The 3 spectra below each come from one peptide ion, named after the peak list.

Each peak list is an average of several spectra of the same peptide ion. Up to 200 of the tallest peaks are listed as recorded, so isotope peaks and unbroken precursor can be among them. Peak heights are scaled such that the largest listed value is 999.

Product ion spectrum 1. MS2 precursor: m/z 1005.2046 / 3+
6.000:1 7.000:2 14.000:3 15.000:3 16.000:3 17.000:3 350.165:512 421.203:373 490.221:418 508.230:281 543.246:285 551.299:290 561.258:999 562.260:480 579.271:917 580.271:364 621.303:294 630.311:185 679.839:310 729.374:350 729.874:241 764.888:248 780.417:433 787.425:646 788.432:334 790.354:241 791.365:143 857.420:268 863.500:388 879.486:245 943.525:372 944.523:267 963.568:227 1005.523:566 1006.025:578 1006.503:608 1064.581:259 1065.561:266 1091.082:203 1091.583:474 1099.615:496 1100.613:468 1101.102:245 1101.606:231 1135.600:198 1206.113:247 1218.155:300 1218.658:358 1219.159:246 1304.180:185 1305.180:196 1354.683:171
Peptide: SYVASAPNPTATVVVAGTEVGVRPSPVVAAF
Match probability: 90%
Other possibilities: none close
Intensity explained: 54%
Residues whose order the peaks leave open: S1-V3, P7-N8, P9-V20, G21-V22, P24-S25, P26-V27, V28-F31
Annotated peaks:
mz,ion
350.165,b3
421.203,b4
490.221,b5-H2O
508.230,b5
561.258,b6-H2O
562.260,b6-H2O iso1
579.271,b6
580.271,b6 iso1
787.425,y8
788.432,y8 iso1
790.354,b8
791.365,b8 iso1
943.525,y9
944.523,y9 iso1
1099.615,y11
1100.613,y11 iso1
1101.606,y11 iso2
1206.113,b25 2+
1218.155,y25 2+
1218.658,y25 2+ iso1
1219.159,y25 2+ iso2
1304.180,b27 2+

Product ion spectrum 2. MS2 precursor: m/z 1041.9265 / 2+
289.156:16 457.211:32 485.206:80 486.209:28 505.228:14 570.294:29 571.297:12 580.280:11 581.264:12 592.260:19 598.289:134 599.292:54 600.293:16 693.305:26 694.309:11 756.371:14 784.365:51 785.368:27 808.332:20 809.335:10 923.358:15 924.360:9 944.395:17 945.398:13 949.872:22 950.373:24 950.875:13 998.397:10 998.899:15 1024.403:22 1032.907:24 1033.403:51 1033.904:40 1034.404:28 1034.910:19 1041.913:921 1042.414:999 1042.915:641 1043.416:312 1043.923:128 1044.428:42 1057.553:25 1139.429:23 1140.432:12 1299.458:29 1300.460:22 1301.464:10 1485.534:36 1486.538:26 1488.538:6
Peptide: SPNWIWC[+57.0215]DTDDTSTDNR
Match probability: 99%
Other possibilities: none close
Intensity explained: 95%
Residues whose order the peaks leave open: N3-W4, T14-D15, N16-R17
Annotated peaks:
mz,ion
289.156,y2
457.211,a4
485.206,b4
486.209,b4 iso1
505.228,y4
570.294,a5
571.297,a5 iso1
580.280,b5-H2O
581.264,b5-NH3
592.260,y5
598.289,b5
599.292,b5 iso1
600.293,int(NWIW)
693.305,y6
694.309,y6 iso1
756.371,a6
784.365,b6
785.368,b6 iso1
808.332,y7
809.335,y7 iso1
923.358,y8
924.360,y8 iso1
944.395,b7
945.398,b7 iso1
949.872,y15 2+
950.373,y15 2+ iso1
950.875,y15 2+ iso2
998.397,y16 2+
998.899,y16 2+ iso1
1024.403,y9
1032.907,p-H2O 2+
1033.403,p-NH3 2+
1033.904,p-NH3 2+ iso1
1034.404,p-NH3 2+ iso2
1034.910,p-NH3 2+ iso3
1041.913,p 2+
1042.414,p 2+ iso1
1042.915,p 2+ iso2
1043.416,p 2+ iso3
1139.429,y10
1140.432,y10 iso1
1299.458,y11
1300.460,y11 iso1
1301.464,y11 iso2
1485.534,y12
1486.538,y12 iso1

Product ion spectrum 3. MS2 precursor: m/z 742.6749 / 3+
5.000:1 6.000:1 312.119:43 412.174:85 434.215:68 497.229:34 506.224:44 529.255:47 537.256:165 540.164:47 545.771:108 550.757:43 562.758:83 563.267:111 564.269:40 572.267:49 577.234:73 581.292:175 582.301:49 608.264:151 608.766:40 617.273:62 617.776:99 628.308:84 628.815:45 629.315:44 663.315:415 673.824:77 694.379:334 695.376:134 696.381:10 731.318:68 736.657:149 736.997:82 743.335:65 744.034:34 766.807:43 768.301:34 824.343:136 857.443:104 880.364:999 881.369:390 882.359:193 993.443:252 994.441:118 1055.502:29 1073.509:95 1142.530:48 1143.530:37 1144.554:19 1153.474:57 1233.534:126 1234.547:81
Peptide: SHSVK[+42.0106]IYDTC[+57.0215]IGC[+57.0215]TQC[+57.0215]VR
Match probability: 90%
Other possibilities: [+42.0106]-SHSVKIYDTC[+57.0215]IGC[+57.0215]TQC[+57.0215]VR (10%)
Intensity explained: 81%
Residues whose order the peaks leave open: S1-S3, V4-K5, D8-T9, T14-Q15, C16-R18
Annotated peaks (best match):
mz,ion
312.119,b3
412.174,y6 2+
434.215,y3
497.229,y8 2+
537.256,b9 2+
540.164,int(YDTC[+57.0215])
577.234,y9 2+
581.292,b5
582.301,b5 iso1
608.264,b10-H2O 2+
608.766,b10-H2O 2+ iso1
617.273,b10 2+
663.315,y5
673.824,b11 2+
694.379,b6
695.376,b6 iso1
696.381,b6 iso2
736.657,p-H2O 3+
736.997,p-H2O 3+ iso1
766.807,y12 2+
824.343,b14-NH3 2+
857.443,b7
880.364,y7
881.369,y7 iso1
882.359,y7 iso2
993.443,y8
994.441,y8 iso1
1055.502,b9-H2O
1073.509,b9
1153.474,y9
1233.534,b10
1234.547,b10 iso1

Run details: The sample originates from Zea mays. The technique used to fragment the peptides was CID.